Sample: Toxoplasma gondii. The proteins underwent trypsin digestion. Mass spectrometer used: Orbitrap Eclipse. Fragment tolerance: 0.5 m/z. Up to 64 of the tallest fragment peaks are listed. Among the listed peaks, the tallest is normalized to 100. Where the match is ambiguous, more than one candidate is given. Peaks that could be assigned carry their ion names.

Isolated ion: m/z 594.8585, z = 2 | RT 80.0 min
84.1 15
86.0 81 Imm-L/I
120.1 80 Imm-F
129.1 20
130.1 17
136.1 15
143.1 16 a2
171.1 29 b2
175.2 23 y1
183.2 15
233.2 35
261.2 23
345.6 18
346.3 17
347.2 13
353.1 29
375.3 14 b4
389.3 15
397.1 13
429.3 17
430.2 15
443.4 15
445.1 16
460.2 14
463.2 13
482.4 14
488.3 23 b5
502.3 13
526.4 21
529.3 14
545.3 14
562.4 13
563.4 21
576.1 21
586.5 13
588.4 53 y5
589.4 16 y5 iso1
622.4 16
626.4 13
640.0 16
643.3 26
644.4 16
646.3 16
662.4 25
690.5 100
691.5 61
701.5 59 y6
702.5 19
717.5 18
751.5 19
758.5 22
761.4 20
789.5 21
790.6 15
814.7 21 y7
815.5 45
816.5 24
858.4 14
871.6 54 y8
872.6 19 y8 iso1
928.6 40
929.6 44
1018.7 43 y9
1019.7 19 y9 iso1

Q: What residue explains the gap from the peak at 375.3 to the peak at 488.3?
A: The gap is 113.0, which matches leucine or isoleucine (L/I), residue mass 113.1.

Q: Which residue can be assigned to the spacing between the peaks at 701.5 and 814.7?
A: A difference of 113.2 is observed; it matches leucine or isoleucine (L/I), residue mass 113.1.

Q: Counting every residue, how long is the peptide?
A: Its length is 11 residues.

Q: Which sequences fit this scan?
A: VAFGLITQALR (99%)

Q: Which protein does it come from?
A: SNARE protein (TGME49_215420, A0A125YV39), residues 118 to 128.